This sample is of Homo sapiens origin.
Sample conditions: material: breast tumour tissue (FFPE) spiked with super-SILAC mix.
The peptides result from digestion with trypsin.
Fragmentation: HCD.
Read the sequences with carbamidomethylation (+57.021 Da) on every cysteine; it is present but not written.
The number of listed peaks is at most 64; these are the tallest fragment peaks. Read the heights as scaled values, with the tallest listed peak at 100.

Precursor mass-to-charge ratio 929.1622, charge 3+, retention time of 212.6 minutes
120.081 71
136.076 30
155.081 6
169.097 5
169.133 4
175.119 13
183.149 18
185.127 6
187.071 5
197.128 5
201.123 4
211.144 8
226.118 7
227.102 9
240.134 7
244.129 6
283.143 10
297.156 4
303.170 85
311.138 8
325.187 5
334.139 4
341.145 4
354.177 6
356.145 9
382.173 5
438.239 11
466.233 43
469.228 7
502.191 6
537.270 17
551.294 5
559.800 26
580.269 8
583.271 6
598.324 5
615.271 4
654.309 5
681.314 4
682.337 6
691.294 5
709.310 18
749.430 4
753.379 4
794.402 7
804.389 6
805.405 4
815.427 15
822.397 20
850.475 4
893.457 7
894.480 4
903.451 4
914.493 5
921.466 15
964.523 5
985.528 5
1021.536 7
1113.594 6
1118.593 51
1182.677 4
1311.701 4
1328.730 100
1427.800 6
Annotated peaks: y1 +R at 175.119 | y6 at 749.430 | y7 +T at 850.475 | y8 +N at 964.523 | y9 +G at 1021.536 | y10 +P at 1118.593 | y10++ at 559.800 | y12 +PI at 1328.730 | y13 +V at 1427.800 | b2 +[Acetyl]-LF at 303.170 | b3 +Y at 466.233 | b4 +A at 537.270 | y12-NH3 at 1311.701 | a3 at 438.239 | int(GP) at 155.081 | int(AP) at 169.097 | int(VP-CO) at 169.133 | int(PI-CO) at 183.149 | int(AI) at 185.127 | int(VP) at 197.128 | int(PI) at 211.144 | int(PE) at 227.102 | int(APA) at 240.134 | int(FY-CO) at 283.143 | int(PAAG) at 297.156 | int(FY) at 311.138 | int(GGPE) at 341.145 | int(PAAGG) at 354.177 | int(PEE) at 356.145 | int(FYA) at 382.173 | int(PEEL) at 469.228 | immonium F at 120.081 | immonium Y at 136.076
Potential peptides: {"[Acetyl]-LFYAPAAGGPEELVPIPGNTNYAILR": "high"}
Formula: C130H197N31O37
Calculated mass: 2784.4487 Da
Error: +5.8 ppm
Intensity explained: 74%
Bonds covered: 11 of 25
Precursor neutral mass: 2784.465 Da